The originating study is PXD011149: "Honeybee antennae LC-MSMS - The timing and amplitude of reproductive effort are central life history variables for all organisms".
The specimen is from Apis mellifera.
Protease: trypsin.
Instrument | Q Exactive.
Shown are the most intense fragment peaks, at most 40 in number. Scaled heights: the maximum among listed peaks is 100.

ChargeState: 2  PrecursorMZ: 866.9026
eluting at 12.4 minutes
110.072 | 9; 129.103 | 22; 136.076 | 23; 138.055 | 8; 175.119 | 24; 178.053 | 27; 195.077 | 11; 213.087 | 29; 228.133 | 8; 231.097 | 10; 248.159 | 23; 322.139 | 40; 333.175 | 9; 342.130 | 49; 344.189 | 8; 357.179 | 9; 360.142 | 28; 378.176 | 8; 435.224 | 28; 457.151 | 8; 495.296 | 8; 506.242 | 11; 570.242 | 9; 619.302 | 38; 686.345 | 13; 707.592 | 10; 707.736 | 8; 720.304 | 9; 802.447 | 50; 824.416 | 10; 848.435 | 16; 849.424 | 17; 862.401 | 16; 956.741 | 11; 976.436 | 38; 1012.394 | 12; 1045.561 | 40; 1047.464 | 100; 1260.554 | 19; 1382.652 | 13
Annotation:
| m/z | ion |
|---|---|
| 248.16 | y2 |
| 619.30 | y5 |
| 862.40 | y7 |
| 976.44 | y8 |
| 1047.46 | y9 |
| 231.10 | b2 |
| 360.14 | b3 |
| 686.35 | b6 |
| 129.10 | y1-18 |
| 213.09 | b2-18 |
| 342.13 | b3-18 |
| 570.24 | b5-17 |
| 228.13 | internal IN |
| 357.18 | internal EIN |
First choice: ETEINVANNENQETK (99%)
Monoisotopic mass: 1731.7911 Da
Share of listed intensity explained: 47%
Protein: Ubiquitin carboxyl-terminal hydrolase MINDY (LOC412828, A0A7M7R8S6)
Residues: 140-154
Organism: Apis mellifera
Neutral mass: 1731.791 Da
Residues whose order the peaks leave open: E1-T2, I4-V6, N9-E10, N11-E13, T14-K15